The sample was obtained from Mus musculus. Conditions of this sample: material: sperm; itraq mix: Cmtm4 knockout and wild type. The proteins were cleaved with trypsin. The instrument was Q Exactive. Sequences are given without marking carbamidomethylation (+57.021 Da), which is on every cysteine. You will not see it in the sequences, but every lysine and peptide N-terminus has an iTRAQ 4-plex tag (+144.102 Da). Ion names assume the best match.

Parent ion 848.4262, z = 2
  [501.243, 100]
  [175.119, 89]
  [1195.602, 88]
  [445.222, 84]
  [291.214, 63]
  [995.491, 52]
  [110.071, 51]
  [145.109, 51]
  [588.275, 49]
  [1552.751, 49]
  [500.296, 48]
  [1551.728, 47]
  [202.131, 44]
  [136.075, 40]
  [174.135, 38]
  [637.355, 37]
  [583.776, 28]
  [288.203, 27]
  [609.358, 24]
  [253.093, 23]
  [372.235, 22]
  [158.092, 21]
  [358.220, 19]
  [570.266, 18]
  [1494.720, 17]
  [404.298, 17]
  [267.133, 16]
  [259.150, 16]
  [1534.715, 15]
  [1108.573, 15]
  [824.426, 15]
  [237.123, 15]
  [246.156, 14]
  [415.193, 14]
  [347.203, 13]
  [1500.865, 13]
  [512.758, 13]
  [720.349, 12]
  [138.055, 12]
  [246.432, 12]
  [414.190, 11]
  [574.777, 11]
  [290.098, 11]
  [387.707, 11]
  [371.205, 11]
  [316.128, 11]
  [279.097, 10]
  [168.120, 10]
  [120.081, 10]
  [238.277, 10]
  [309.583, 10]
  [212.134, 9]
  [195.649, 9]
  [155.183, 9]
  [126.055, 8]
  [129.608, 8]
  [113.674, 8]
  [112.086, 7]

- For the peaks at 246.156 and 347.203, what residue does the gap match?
  The gap is 101.047, which matches threonine (T), residue mass 101.048.

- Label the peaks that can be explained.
  - 175.119: y1 +R
- 246.156: y2 +A
- 347.203: y3 +T
- 824.426: y7
- 995.491: y9 +GN
- 1108.573: y10 +I
- 1195.602: y11 +S
- 1494.720: y14 +PSD
- 202.131: b1 +G
- 501.243: b4 +PSD
- 588.275: b5 +S
- 158.092: y1-NH3
- 570.266: b5-H2O
- 174.135: a1
- 358.220: a3
- 290.098: int. SDS
- 112.086: imm R-NH3
- 136.075: imm Y
- 145.109: cleaved tag

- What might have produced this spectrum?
  GPSDSIGNNYSLTAR (confidence 99%)

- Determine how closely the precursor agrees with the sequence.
  The calculated value is m/z 848.4246, and the resulting error is +1.9 ppm.

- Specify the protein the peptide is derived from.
  Dynein axonemal heavy chain 3 (Dnah3, Q8BW94), residues 76 to 90.

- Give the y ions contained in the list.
  y1, y2, y3, y7, y9, y10, y11 and y14.